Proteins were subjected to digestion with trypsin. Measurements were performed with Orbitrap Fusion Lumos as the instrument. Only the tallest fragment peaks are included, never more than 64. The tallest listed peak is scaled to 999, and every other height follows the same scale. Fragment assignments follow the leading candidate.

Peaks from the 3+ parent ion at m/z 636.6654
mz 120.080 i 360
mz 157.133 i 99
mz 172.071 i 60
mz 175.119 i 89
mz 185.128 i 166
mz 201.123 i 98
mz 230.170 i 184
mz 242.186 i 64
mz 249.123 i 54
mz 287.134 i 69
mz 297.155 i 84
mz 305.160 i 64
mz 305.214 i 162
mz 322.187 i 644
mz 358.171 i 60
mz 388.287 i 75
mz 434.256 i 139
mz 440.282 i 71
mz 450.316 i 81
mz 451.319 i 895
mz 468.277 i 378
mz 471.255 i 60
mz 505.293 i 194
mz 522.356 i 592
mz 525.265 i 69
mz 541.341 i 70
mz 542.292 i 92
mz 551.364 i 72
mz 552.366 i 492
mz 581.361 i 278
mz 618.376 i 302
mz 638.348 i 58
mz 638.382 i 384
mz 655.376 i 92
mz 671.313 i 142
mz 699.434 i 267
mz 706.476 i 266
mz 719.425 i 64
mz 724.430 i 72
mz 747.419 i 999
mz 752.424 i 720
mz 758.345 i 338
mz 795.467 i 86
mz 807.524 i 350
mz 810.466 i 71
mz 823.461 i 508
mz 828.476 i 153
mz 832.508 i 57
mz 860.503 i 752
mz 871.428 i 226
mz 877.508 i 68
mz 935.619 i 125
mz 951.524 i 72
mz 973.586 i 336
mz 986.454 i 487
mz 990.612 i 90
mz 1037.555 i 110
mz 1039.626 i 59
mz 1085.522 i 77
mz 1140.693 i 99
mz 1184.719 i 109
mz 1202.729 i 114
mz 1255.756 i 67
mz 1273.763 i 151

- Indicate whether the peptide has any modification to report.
  Yes, the peptide bears a TMTpro tag on the N-terminus.

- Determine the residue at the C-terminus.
  Arginine, i.e. R.

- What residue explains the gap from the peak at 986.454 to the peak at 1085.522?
  The observed gap, 99.068, agrees with the residue mass of valine (V), 99.068.

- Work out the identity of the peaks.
  120.08: imm. F; 175.12: y1; 305.16: y2-NH3; 305.21: tag ion; 322.19: y2; 440.28: a1; 468.28: b1; 581.36: b2; 638.38: b3; 671.31: y5; 724.43: a4; 752.42: b4; 758.35: y6; 795.47: a5; 823.46: b5; 871.43: y7; 986.45: y8; 1037.56: b7; 1085.52: y9

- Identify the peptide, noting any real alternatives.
  (tmtpro)-YLGNAVDLSSFDFR (confident)

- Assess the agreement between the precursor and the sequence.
  The calculated m/z comes out at 636.6656, for an error of -0.3 ppm.

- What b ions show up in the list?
  b1, b2, b3, b4, b5 and b7.